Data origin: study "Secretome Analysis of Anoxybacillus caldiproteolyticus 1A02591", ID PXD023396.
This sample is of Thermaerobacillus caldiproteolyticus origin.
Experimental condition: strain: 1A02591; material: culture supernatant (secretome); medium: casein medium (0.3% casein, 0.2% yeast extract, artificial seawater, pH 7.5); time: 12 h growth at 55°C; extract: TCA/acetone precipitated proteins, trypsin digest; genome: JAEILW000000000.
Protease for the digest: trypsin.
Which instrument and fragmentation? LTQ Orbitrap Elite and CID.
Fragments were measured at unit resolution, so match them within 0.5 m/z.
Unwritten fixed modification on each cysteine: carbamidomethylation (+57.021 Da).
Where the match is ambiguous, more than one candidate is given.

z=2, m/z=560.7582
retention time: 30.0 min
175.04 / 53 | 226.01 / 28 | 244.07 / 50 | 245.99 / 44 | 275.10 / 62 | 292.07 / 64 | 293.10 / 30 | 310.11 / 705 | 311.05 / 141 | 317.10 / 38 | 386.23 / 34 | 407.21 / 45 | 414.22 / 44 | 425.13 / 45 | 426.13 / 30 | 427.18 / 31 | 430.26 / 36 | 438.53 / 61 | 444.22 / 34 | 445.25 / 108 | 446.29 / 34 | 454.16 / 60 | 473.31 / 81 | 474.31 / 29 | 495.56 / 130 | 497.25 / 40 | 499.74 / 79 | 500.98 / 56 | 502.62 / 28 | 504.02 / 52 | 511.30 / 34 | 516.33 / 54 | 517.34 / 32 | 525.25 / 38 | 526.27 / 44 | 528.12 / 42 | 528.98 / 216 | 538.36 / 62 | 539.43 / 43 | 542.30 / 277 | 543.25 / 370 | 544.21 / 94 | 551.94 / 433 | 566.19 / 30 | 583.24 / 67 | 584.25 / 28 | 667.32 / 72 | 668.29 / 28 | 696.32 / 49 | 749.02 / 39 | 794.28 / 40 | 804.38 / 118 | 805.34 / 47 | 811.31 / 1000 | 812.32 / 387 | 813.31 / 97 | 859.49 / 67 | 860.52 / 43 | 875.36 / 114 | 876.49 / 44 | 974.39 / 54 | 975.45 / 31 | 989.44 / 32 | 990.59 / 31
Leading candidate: MNAHEIDYK (very strong, 99%)
Modifications: none; Formula: C48H73N13O16S; Theoretical neutral mass: 1119.5019 Da; Mass error: -0.0 ppm; Intensity explained: 57%; Bond coverage: 8 of 8; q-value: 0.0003; Source protein: Uncharacterized protein (TIGR00266 family) (HNR31_000680, A0A7V9Z4R4); Taxon: Thermaerobacillus caldiproteolyticus; Order taken from the database: none
Marked peaks: 245.99 b2+; 310.11 y2+; 317.10 b3+; 407.21 y3-H2O+; 425.13 y3+; 454.16 b4+; 495.56 y8++; 538.36 y4+; 551.94 p-H2O++; 566.19 b5-NH3+; 583.24 b5+; 584.25 b5+ isotope; 667.32 y5+; 696.32 b6+; 794.28 b7-NH3+; 804.38 y6+; 805.34 y6+ isotope; 811.31 b7+; 812.32 b7+ isotope; 875.36 y7+; 876.49 y7+ isotope; 974.39 b8+; 975.45 b8+ isotope; 989.44 y8+